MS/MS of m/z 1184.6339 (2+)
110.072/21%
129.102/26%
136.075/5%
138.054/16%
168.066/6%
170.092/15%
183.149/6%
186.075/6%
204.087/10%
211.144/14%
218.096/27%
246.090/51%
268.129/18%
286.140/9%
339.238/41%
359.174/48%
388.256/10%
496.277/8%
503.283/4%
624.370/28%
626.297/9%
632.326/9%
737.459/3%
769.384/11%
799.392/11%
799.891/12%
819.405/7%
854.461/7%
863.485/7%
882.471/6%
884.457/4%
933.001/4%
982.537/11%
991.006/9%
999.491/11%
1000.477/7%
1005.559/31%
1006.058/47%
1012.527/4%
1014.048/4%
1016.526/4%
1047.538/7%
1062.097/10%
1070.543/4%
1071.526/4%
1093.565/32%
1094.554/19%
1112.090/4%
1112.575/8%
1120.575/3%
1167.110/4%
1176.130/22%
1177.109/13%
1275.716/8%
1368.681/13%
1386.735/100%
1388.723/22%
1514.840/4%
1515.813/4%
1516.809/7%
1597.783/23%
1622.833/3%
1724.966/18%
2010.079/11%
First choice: NMLPSTPLKPPVPNLHEDIQK (firm, 99%)
Modifications: none | Elemental formula: C106H174N28O31S | Precursor mass error: -3.7 ppm | Source protein: Protein transport protein Sec24A (SEC24A, O95486) | Location: 358-378 | Organism: Homo sapiens | Residues the ladder does not order: N1-M2, P4-T6, P7-L8, P10-V12, P13-N14, I19-K21
Ions assigned: 388.256 -> y3, 503.283 -> y4, 632.326 -> y5, 769.384 -> y6, 882.471 -> y7, 1093.565 -> y9, 1386.735 -> y12, 1514.840 -> y13, 1724.966 -> y15, 2010.079 -> y18, 1005.559 -> y18^2, 1062.097 -> y19^2, 246.090 -> b2, 359.174 -> b3, 982.537 -> b9, 1275.716 -> b12, 991.006 -> b18^2, 129.102 -> y1-H2O, 626.297 -> b6-H2O, 218.096 -> a2, 1176.130 -> precursor-NH3^2, 183.149 -> internal-LP-CO, 211.144 -> internal-LP, 268.129 -> internal-PST-H2O, 286.140 -> internal-PST, 339.238 -> internal-PLK, 496.277 -> internal-PSTPL, 624.370 -> internal-PSTPLK, 110.072 -> Imm-H, 1006.058 -> y18^2 isotope

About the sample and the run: Species of origin: Homo sapiens. Recorded for this sample: material: cultured cells; method: SILAC triplex (light, medium, heavy), Q Exactive HCD DDA; mixed cell types: embryonic stem cells, embryonic stem cell-derived MSC, bone marrow-derived MSC; extract: cytosolic protein fraction; fraction: 7. The digesting enzyme was trypsin. Frag. method: HCD.